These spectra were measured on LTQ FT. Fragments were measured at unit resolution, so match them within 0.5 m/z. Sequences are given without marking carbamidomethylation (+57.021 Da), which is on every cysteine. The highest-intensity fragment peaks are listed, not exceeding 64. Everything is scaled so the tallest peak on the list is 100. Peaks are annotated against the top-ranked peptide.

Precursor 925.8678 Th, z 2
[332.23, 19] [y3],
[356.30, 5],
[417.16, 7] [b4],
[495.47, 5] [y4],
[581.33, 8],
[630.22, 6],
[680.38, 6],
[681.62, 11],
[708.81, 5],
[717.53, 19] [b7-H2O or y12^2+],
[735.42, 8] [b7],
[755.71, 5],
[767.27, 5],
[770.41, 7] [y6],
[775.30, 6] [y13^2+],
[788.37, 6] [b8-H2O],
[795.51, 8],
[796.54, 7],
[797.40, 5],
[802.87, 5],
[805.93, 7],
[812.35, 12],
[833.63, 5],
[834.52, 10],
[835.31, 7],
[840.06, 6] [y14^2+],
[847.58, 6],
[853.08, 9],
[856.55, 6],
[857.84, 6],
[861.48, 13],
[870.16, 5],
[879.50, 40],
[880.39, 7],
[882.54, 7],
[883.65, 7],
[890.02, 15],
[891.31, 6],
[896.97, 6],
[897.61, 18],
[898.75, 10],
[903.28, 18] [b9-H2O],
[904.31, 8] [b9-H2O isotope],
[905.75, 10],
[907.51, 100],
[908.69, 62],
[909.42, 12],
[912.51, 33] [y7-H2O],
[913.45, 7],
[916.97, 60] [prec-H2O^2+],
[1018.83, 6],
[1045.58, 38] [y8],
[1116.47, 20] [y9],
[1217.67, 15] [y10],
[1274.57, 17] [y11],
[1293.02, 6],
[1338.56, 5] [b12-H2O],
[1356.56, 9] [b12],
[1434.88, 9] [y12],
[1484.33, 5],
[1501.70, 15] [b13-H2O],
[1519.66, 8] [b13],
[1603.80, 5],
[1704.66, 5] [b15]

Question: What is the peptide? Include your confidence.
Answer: ATEDCGTADCQFYGQK
Reliability: 0.99
Alternative assignments: none found